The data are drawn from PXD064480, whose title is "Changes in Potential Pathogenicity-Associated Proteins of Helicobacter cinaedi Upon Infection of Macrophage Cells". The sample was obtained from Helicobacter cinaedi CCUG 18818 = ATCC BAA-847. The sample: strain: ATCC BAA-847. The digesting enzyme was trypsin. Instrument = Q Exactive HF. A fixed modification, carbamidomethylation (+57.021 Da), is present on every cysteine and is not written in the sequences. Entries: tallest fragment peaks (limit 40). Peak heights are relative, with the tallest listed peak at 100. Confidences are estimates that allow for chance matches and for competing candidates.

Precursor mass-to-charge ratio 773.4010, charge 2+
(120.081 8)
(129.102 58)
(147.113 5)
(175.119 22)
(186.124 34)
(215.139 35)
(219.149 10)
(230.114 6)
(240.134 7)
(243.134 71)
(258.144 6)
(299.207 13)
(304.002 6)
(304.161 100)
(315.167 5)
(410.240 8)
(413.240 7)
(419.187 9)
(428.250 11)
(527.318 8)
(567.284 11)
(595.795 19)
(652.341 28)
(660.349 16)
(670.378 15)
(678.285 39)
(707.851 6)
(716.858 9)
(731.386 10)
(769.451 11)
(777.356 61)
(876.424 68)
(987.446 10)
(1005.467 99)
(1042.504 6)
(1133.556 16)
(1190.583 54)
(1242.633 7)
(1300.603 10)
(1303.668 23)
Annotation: 175.119 y1 | 186.124 int. GK | 215.139 a2 | 240.134 int. KE-H2O | 243.134 b2 | 258.144 int. KE | 299.207 int. LGK | 304.161 y2 | 315.167 int. GKE | 413.240 b4 | 419.187 y3 | 428.250 int. ELGK | 567.284 y9^2 | 595.795 y10^2 | 652.341 y11^2 | 670.378 b6 | 678.285 y5 | 707.851 y12-H2O^2 | 716.858 y12^2 | 769.451 b7 | 777.356 y6 | 876.424 y7 | 1005.467 y8 | 1133.556 y9 | 1190.583 y10 | 1242.633 b11 | 1303.668 y11
Possible peptides:
1. LELGKEVVCVDER 99%
PTMs: only the fixed ones; Error: +0.4 ppm; Share of listed intensity explained: 83%; Protein match: GDP-mannose 4,6-dehydratase (gmd, A0AAI8MMV8); Location: 295-307; Species: Helicobacter cinaedi